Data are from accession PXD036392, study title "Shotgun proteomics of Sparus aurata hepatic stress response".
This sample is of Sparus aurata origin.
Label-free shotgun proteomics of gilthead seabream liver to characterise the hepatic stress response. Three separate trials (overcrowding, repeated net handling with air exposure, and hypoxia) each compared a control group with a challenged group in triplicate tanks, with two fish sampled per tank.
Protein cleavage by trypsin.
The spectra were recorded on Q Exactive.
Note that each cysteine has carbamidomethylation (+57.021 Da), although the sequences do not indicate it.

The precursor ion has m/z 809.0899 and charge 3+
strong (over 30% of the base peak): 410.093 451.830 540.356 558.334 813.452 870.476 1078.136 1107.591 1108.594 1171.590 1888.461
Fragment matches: 558.334 y6; 813.452 y9; 870.476 y10; 1171.590 y13; 1107.591 y13-CH4SO; 1108.594 y13-CH4SO M+1
Best hit: EVGFPEGVVNILPGM(+15.99)GPSAGAAIAR (low, 60%)
Measured neutral mass: 2424.248 Da